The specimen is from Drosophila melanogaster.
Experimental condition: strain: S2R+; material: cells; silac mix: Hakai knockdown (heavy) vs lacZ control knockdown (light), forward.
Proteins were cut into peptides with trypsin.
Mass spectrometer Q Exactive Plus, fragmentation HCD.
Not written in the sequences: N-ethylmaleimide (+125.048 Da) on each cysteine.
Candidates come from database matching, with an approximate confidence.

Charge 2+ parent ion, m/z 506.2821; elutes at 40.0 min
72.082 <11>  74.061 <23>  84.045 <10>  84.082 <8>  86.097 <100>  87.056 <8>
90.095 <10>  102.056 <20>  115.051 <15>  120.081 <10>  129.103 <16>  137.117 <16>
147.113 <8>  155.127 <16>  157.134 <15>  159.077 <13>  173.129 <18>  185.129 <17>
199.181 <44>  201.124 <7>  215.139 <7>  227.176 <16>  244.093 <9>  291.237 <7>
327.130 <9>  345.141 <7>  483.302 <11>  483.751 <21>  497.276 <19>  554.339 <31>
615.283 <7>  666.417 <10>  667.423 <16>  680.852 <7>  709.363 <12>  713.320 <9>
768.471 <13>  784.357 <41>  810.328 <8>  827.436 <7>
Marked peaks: 155.127 (y1 +K(+8)), 483.302 (y4 +SLQ), 554.339 (y5 +A), 667.423 (y6 +I), 768.471 (y7 +T), 115.051 (b2 +GG), 244.093 (b3 +E), 345.141 (b4 +T), 137.117 (y1-H2O), 327.130 (b4-H2O), 87.056 (a2), 497.276 (precursor-H2O 2+), 74.061 (imm T), 84.045 (imm E-H2O), 86.097 (imm L/I), 102.056 (imm E)
Top hit: GGETIASLQK(+8)
Chance of being right: 99%
Formula: C36[13C]6H74N10[15N]2O16; Mass error: +0.9 ppm; Explained intensity: 50%; Bond coverage: 6 of 9; Precursor neutral mass: 1010.550 Da